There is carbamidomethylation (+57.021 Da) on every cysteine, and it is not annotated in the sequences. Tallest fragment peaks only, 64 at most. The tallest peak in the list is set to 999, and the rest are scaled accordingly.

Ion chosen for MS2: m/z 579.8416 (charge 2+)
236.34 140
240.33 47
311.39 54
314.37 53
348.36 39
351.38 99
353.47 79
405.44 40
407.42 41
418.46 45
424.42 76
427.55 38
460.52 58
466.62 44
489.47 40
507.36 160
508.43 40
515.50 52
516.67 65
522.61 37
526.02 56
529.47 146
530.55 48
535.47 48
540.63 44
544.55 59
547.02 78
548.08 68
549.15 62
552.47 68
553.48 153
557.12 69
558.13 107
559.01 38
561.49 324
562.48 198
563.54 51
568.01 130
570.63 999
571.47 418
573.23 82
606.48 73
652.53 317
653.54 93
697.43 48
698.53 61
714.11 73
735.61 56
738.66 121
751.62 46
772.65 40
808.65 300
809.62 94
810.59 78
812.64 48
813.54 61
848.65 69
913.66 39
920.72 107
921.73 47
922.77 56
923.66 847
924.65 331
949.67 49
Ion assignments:
- 311.39: y3
- 424.42: y4
- 553.48: y5
- 652.53: y6
- 751.62: y7
- 808.65: y8
- 923.66: y9
- 529.47: y10++
- 236.34: b2
- 351.38: b3
- 507.36: b5
- 606.48: b6
- 735.61: b7
- 848.65: b8
- 949.67: b9
- 407.42: y4-NH3
- 535.47: y5-H2O
- 489.47: b5-H2O
- 570.63: parent-H2O++
- 508.43: b5 M+1
- 653.54: y6 M+1
- 809.62: y8 M+1
- 924.65: y9 M+1
Candidates, best first:
1) TK[+6.0201]DGVVEITGK[+6.0201] (99%)
Modifications: a heavy SILAC label on K2 and a heavy SILAC label on K11
Elemental formula: C37[13C]12H87N13O18
Mass error: -0.7 ppm
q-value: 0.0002
Protein's organism: Homo sapiens
Stretches of unproven order: G10-K11

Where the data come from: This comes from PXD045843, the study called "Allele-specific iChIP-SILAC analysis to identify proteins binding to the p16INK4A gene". Origin (species): Homo sapiens. Insertional ChIP (iChIP) was used to identify proteins binding to the p16INK4A gene in the human colon cancer cell line HCT116. A LexA-binding element was knocked into the p16INK4A promoter, a 3xFLAG-tagged LexA DNA-binding domain was expressed, and heavy and light SILAC-labelled cells were mixed, immunoprecipitated with anti-FLAG and analysed by LC-MS/MS. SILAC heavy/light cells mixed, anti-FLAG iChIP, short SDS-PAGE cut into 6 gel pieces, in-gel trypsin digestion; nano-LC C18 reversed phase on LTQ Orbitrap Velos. Sample details: strain: HCT116; material: cells; treatment: anti-FLAG immunoprecipitation (iChIP of p16INK4A locus). Enzymatic digestion was performed using trypsin. Instrument: LTQ Orbitrap Velos; fragmentation: CID. MS2 resolution: low (0.5 m/z tolerance).